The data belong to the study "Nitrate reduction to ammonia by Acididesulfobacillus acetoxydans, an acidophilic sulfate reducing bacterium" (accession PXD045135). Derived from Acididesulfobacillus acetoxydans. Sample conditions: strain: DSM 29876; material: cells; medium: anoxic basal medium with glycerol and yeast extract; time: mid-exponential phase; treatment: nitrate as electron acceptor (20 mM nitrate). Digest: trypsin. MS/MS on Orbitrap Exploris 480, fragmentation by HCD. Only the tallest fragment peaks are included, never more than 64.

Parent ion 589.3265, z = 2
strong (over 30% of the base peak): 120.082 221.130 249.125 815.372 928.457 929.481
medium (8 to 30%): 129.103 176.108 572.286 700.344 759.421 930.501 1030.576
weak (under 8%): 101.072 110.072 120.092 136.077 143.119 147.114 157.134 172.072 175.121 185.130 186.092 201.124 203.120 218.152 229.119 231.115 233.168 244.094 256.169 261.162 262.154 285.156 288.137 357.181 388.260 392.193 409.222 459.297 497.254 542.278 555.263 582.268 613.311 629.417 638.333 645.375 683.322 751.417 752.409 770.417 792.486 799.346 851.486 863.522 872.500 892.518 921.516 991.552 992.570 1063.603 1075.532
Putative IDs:
#1 FTGLNWAGIAK 0.99
Calculated mass: 1176.6291 Da
Precursor error: +7.9 ppm
Bonds covered: 9 of 10
Protein match: Metalloendopeptidase-like membrane protein (DEACI_2616, A0A8S0Y3C5)
Location: 91-101
Protein's organism: Acididesulfobacillus acetoxydans
Observed mass: 1176.638 Da
Stretches of unproven order: G8-I9
Peak annotations:
F immonium 120.082
y1-H2O 129.103
y1 147.114
int(IA-CO) 157.134
int(IA) 185.130
y2-NH3 201.124
y2 218.152
a2 221.130
b2-H2O 231.115
b2 249.125
int(GLN) 285.156
b3-H2O 288.137
y4 388.260
y5 459.297
y6 645.375
y7 759.421
y8 872.500
y10 1030.576
Probably co-isolated: AALAVLSTFGAR [z=2] - y1 175.121, b3 256.169, y6 638.333, y7 751.417, y9 921.516